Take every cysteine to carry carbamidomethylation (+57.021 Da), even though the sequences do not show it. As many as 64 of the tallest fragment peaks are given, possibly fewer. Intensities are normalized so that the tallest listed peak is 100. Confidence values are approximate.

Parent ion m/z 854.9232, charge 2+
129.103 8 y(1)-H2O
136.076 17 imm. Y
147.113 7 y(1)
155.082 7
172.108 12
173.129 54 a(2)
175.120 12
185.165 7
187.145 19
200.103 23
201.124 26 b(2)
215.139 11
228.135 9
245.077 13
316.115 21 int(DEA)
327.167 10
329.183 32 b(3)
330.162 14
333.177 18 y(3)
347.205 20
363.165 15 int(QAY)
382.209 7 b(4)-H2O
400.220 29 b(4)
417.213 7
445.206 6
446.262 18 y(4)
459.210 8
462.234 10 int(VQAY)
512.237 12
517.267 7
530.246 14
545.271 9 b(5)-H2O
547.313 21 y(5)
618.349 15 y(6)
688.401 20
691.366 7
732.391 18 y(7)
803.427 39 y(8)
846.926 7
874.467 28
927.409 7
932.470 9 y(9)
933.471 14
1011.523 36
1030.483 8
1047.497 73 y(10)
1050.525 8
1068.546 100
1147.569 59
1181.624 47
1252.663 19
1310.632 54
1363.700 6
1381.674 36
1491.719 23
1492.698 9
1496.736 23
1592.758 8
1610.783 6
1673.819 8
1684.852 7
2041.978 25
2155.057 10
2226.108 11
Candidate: TVQAYVDEANATLGEK - 99%
Modifications: none
Formula: C73H117N19O28
Mass error: +0.2 ppm
Explained intensity: 36%
Bond coverage: 12 of 15
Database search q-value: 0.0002
Protein's organism: Streptomyces rimosus
Measured neutral mass: 1707.832 Da

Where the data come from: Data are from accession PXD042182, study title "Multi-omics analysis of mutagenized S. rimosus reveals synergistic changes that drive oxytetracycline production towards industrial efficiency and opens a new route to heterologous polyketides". This sample is of Streptomyces rimosus subsp. rimosus origin. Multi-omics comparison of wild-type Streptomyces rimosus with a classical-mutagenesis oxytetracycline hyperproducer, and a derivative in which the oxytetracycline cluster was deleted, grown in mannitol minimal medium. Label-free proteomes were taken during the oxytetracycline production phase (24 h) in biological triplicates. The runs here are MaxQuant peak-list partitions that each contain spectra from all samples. Recorded for this sample: material: cells. Proteins were digested with trypsin. Source instrument: Q Exactive HF. Note that fragments of known charge are reported as if singly charged.